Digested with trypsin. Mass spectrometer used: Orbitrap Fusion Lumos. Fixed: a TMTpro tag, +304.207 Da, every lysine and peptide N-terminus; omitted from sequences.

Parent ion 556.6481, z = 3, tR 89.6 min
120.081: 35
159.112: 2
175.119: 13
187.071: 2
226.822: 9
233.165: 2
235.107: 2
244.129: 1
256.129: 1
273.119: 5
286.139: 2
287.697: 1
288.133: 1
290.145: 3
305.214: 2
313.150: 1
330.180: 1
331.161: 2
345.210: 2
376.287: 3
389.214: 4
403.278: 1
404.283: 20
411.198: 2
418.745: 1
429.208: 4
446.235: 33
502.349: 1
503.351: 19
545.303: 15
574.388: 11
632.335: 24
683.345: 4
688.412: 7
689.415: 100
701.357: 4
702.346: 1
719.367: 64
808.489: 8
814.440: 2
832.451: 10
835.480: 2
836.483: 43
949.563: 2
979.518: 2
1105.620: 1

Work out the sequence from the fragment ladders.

The precursor's neutral mass is 1666.922 Da, given m/z 556.6481 and charge 3+.

The y ions, taken from the C-terminus, build up from water plus a proton (19.018):
y1 175.119: +156.101 = R
y2 290.145: +115.026 = D
y3 389.214: +99.069 = V
y4 446.235: +57.021 = G
y5 545.303: +99.068 = V
y6 632.335: +87.032 = S
y7 719.367: +87.032 = S
y8 832.451: +113.084 = L/I
y9 979.518: +147.067 = F
From the final y ion to the whole peptide (MH+): 688.41 = an unassigned stretch

b series, reading in from the N-terminus, initial value a proton (1.007):
b1 404.283: +403.276 = V with the terminal +304.21
b2 503.351: +99.068 = V
b3 574.388: +71.037 = A
b4 689.415: +115.027 = D
b5 836.483: +147.068 = F
b6 949.563: +113.080 = L/I

The match is the peptide VVADFLSSVGVDR. Its calculated mass is 1666.921 Da. Caveat: nothing in these steps tells L from I.

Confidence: 0.99
Peak identities: 689.415 b4, 719.367 y7, 836.483 b5, 120.081 imm F, 446.235 y4, 632.335 y6, 404.283 b1, 503.351 b2, 545.303 y5, 175.119 y1, 574.388 b3, 832.451 y8, 808.489 a5, 273.119 y2-NH3, 429.208 y4-NH3, 389.214 y3, 701.357 y7-H2O, 376.287 a1, 290.145 y2, 331.161 int(SSVG), 814.440 y8-H2O, 286.139 int(VAD), 949.563 b6, 187.071 int(AD), 305.214 intact tag, 979.518 y9, 1105.620 b8-H2O, 702.346 y7-NH3, 244.129 int(SVG)